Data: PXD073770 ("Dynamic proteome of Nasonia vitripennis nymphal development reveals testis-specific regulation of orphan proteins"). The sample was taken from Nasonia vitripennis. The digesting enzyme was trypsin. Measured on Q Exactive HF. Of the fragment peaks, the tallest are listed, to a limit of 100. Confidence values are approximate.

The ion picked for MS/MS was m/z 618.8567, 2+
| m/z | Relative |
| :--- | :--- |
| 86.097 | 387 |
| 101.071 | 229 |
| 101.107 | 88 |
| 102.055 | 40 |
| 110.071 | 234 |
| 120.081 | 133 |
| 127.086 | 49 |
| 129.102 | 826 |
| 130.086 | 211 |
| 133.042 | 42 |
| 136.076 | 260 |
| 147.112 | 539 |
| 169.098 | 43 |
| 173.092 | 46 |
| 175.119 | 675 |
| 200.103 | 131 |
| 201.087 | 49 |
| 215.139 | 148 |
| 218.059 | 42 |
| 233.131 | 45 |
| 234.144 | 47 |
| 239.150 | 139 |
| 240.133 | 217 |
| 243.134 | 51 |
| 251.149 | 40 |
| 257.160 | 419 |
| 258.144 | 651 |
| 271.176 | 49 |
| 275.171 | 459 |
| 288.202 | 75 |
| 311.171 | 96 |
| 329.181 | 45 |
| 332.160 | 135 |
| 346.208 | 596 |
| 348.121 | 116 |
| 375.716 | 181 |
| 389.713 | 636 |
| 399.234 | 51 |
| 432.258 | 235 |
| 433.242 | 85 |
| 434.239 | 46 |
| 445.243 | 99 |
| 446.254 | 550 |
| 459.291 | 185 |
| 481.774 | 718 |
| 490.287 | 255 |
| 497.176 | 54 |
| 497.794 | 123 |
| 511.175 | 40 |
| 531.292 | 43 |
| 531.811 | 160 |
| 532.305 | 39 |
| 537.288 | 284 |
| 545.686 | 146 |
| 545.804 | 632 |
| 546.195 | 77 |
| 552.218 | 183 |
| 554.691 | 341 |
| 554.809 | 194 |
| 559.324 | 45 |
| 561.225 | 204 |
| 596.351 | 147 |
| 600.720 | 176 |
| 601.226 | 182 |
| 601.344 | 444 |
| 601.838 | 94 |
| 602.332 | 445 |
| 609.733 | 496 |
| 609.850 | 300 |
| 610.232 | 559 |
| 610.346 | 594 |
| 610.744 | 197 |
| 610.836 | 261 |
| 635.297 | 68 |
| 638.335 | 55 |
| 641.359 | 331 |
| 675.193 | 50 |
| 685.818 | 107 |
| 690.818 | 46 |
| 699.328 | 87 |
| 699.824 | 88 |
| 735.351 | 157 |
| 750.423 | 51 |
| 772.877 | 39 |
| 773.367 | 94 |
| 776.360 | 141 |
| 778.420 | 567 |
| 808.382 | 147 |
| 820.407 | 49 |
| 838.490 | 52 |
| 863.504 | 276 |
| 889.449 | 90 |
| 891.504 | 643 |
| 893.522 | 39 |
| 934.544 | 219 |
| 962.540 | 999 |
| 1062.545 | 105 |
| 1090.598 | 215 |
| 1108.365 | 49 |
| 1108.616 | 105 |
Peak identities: 147.112 [y(1) +K], 275.171 [y(2) +Q], 346.208 [y(3) +A], 459.291 [y(4) +L], 596.351 [y(5) +H], 497.794 [y(8)++ +RLE], 243.134 [b(2) +LE], 399.234 [b(3) +R], 641.359 [b(5) +LE], 778.420 [b(6) +H], 389.713 [b(6)++], 891.504 [b(7) +L], 446.254 [b(7)++], 962.540 [b(8) +A], 481.774 [b(8)++], 1090.598 [b(9) +Q], 545.804 [b(9)++], 129.102 [y(1)-H2O], 130.086 [y(1)-NH3], 257.160 [y(2)-H2O], 258.144 [y(2)-NH3], 329.181 [y(3)-NH3], 537.288 [b(9)-NH3++], 215.139 [a(2)], 750.423 [a(6)], 863.504 [a(7)], 934.544 [a(8)], 609.850 [precursor-H2O++], 610.346 [precursor-NH3++], 200.103 [internal AQ], 251.149 [internal HL], 86.097 [imm L/I], 101.071 [imm Q], 101.107 [imm K], 102.055 [imm E], 110.071 [imm H]
Sequence: LERLEHLAQK (confident)
PTMs: none
Molecular formula: C54H93N17O16
Theoretical neutral mass: 1235.6986 Da
Mass error: +0.2 ppm
Cleavages seen: 7 of 9